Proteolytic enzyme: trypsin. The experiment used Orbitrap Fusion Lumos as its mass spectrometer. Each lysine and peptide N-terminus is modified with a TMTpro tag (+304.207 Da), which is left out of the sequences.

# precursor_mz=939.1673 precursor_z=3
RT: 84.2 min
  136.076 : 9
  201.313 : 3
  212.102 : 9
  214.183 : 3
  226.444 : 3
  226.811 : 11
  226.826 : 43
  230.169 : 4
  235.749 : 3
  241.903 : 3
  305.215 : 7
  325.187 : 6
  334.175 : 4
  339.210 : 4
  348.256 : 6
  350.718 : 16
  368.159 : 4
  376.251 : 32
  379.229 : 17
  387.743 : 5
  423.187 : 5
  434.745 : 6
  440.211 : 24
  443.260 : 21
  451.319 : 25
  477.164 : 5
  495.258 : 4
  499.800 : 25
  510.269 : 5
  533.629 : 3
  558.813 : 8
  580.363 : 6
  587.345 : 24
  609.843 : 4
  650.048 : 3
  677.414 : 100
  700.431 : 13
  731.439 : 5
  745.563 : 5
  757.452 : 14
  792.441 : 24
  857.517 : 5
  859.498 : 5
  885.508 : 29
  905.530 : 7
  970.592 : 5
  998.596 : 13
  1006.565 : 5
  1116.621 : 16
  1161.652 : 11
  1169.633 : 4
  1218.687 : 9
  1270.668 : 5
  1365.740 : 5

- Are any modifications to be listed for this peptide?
  None.

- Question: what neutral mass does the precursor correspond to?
  It is 2814.480 Da, since (m/z − 1.00728) × 3 gives that value.

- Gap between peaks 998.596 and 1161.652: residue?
  Gap 163.056: tyrosine (Y), residue mass 163.063.

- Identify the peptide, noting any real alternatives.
  APNLGQLYGFYGNPNLDPEK
Assignment confidence: almost certain

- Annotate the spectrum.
  - 677.41: y3
- 376.25: b1
- 885.51: b6
- 451.32: y1
- 792.44: y4
- 587.35: b3
- 440.21: internal-PNLD
- 1116.62: y7
- 757.45: b5
- 998.60: b7
- 700.43: b4
- 1161.65: b8
- 212.10: internal-PN
- 136.08: immonium Y
- 1218.69: b9
- 558.81: y7++
- 905.53: y5
- 305.22: whole tag
- 580.36: y2
- 325.19: internal-PNL
- 348.26: a1
- 857.52: a6
- 1270.67: y9-NH3
- 510.27: internal-PNLGQ
- 970.59: a7
- 1365.74: b10
- 368.16: internal-YGF
- 334.18: internal-LYG
- 339.21: y3++

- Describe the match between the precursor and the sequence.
  Error -1.3 ppm vs. calculated m/z 939.1685.

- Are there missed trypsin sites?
  Missed cleavages: none.

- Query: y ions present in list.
  y1, y2, y3, y4, y5 and y7.

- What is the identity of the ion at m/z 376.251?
  The peak at m/z 376.251 belongs to b1, i.e. the first residue (A), charge 1+.